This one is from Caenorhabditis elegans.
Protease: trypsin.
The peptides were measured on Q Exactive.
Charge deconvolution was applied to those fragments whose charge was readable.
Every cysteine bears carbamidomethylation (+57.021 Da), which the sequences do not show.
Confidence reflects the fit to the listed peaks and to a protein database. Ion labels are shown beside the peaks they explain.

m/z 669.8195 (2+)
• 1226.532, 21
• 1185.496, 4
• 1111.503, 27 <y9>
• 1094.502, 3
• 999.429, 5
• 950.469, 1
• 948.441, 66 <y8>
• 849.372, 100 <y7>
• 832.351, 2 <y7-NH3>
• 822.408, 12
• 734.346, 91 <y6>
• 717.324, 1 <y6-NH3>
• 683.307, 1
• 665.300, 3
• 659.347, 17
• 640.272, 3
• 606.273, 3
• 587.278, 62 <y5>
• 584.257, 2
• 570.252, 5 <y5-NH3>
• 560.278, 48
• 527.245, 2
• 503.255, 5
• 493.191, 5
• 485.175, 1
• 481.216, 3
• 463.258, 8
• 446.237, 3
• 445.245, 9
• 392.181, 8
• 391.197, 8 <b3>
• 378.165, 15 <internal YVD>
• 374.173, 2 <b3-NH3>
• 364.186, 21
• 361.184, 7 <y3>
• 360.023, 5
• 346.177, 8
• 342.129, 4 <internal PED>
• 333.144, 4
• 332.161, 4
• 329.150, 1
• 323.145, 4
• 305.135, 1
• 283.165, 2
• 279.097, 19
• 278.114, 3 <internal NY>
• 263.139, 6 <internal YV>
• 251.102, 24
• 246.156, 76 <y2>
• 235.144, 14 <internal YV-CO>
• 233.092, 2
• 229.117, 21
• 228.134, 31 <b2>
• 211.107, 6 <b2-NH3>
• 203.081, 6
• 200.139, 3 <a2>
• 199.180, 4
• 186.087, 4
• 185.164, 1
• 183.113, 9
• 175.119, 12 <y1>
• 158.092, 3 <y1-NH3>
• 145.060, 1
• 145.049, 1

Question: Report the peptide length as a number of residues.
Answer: 11 residues long.

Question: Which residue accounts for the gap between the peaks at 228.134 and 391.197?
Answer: The residue mass of tyrosine (Y) is 163.063, which matches the gap of 163.063.

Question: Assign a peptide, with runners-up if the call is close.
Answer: LNYVDFPEDAR (0.99)

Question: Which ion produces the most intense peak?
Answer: m/z 849.372, ion y7, the last 7 residues (DFPEDAR), charge 1+.

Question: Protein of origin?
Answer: Methylcrotonoyl-CoA carboxylase subunit alpha, mitochondrial (mccc-1, O45430), residues 373 to 383.

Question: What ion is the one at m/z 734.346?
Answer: The signal at m/z 734.346 corresponds to y6, namely the last 6 residues (FPEDAR), charge 1+.